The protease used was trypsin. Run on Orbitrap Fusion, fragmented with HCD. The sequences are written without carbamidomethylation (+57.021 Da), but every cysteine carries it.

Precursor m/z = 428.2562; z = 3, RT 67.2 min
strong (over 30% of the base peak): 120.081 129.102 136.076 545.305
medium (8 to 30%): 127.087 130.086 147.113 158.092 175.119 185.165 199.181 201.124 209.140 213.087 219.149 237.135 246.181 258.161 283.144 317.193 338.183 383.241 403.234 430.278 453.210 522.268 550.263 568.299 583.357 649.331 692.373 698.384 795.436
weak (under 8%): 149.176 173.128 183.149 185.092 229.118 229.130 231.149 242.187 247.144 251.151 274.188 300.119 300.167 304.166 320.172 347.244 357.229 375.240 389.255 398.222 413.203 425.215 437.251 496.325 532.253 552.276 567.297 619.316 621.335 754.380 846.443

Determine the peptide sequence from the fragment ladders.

Precursor (3+) at m/z 428.2562: neutral mass 1281.747 Da.

y ladder, starting at 19.018 for water plus a proton, read from the C-terminus:
y1 147.113: +128.095 = K
y2 246.181: +99.068 = V
y3 383.241: +137.060 = H
y4 496.325: +113.084 = L/I
y5 583.357: +87.032 = S
y6 698.384: +115.027 = D
y7 795.436: +97.052 = P
Spacing between the final y ion and MH+: 487.32 = an open gap

b series, N-terminal end first, starting from the mass of a proton (1.007):
b2 242.187: +241.180 = a mass that would fit K + L/I
b3 389.255: +147.068 = F

Joining the ladders at b 389.255 and y 795.436: 99.07 = V

Combined: <241.180>FVPDSLHVK. These steps give only the mass of each gap. L = Leu or Ile.

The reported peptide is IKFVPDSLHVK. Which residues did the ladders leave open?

IK weighs 241.179, for the gap of 241.180.
The peptide's calculated mass is 1281.745 Da.

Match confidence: 0.99
Labelled peaks: 129.102 (y1-H2O); 120.081 (imm(F)); 550.263 (internal PDSLH); 383.241 (y3); 147.113 (y1); 338.183 (internal SLH); 795.436 (y7); 698.384 (y6); 583.357 (y5); 453.210 (internal DSLH); 130.086 (y1-NH3); 649.331 (internal PDSLHV); 246.181 (y2); 375.240 (internal KFV); 389.255 (b3); 242.187 (b2); 398.222 (y7++); 300.119 (internal PDS); 320.172 (internal SLH-H2O); 437.251 (internal SLHV); 413.203 (internal PDSL); 496.325 (y4)
Probably mixed in: YFDIAAR, charge 2, m/z 428.22; its peaks: 175.119 (y1); 317.193 (y3); 430.278 (y4); 545.305 (y5); 692.373 (y6)